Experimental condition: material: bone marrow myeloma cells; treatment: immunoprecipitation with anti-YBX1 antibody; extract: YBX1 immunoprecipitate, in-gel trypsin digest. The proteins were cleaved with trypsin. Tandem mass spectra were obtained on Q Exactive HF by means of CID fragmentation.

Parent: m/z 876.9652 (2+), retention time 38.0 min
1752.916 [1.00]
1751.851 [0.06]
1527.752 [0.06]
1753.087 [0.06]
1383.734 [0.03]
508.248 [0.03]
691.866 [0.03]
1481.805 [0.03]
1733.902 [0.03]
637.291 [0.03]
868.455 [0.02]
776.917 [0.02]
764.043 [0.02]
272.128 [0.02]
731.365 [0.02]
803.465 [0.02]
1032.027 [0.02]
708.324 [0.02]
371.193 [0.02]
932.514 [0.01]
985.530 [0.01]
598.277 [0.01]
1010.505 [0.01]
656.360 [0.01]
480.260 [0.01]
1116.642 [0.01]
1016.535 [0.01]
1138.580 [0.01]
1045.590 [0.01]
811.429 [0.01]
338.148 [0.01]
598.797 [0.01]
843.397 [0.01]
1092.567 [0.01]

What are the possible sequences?
AEAVHEALESLESVLR
Posterior probability: 99%
Other possibilities: none found

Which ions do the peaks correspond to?
272.128 b3+
371.193 b4+
480.260 a5+
508.248 b5+
637.291 b6+
691.866 y12++
708.324 b7+
776.917 y14++
803.465 y7+
868.455 prec-NH3++
932.514 y8+
1045.590 y9+
1116.642 y10+
1481.805 y13+
1752.916 prec+

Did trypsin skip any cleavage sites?
None were missed.

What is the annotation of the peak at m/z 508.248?
Ion b5+ is the peak at m/z 508.248: the first 5 residues (AEAVH), charge 1+.